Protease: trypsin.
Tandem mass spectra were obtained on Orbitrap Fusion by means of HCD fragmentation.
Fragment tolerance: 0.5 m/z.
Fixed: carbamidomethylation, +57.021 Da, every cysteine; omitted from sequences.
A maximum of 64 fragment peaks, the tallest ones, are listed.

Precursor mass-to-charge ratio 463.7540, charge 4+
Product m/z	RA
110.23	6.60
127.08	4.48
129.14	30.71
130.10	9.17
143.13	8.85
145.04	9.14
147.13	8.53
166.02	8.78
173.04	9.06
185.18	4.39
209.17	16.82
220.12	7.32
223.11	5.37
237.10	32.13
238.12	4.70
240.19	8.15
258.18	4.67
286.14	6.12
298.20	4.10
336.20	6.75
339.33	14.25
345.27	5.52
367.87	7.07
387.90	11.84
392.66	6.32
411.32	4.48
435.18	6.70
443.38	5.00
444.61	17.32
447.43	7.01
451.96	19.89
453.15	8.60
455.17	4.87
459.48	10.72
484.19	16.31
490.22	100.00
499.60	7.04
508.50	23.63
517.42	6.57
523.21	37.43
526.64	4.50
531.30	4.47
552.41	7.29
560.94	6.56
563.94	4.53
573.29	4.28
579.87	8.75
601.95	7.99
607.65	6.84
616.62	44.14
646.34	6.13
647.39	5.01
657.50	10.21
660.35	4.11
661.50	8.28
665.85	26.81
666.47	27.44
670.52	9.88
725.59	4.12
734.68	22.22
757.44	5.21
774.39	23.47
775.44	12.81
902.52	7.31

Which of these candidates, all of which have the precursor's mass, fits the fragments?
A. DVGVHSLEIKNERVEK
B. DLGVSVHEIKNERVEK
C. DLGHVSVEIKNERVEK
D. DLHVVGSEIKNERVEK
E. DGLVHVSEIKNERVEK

E; DGLVHVSEIKNERVEK. b and y ions matched in the spectrum: 14 for A, 17 for B, 17 for C, 16 for D and 23 for E.

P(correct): 0.99
Marked peaks: 147.13 y1, 531.30 y4, 660.35 y5, 774.39 y6, 387.90 y6^2+, 902.52 y7, 451.96 y7^2+, 508.50 y8^2+, 339.33 y8^3+, 616.62 y10^2+, 665.85 y11^2+, 444.61 y11^3+, 734.68 y12^2+, 490.22 y12^3+, 523.21 y13^3+, 579.87 y15^3+, 173.04 b2, 286.14 b3, 661.50 b12^2+, 129.14 y1-H2O, 757.44 y6-NH3, 145.04 a2, 459.48 p-H2O^4+, 110.23 imm(H), 775.44 y6 iso1